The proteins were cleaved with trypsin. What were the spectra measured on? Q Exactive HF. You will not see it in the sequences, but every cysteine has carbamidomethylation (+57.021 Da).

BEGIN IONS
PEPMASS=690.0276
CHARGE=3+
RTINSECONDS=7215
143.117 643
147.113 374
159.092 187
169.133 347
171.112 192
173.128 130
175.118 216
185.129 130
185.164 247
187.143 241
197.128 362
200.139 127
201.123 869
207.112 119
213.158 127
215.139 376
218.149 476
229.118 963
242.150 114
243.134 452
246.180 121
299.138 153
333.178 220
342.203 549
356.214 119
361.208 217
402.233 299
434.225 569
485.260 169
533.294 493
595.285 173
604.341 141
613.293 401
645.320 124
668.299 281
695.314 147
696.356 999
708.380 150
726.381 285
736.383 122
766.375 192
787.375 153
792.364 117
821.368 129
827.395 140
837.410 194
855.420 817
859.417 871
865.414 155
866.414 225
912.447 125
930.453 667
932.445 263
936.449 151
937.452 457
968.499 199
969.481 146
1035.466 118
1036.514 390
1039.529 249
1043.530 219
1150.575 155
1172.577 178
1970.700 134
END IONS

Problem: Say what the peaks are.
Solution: 147.113 [y1], 218.149 [y2], 333.178 [y3], 434.225 [y4], 533.294 [y5], 696.356 [y6], 859.417 [y7], 930.453 [y8], 1043.530 [y9], 1172.577 [y10], 171.112 [b2], 200.139 [y2-18], 201.123 [y2-17], 912.447 [y8-18], 143.117 [a2], 485.260 [internal EIEL], 613.293 [internal PVWTE], 726.381 [internal PVWTEI], 159.092 [immonium W]

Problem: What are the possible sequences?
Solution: GIPVWTEIELAYYVTDAK, firm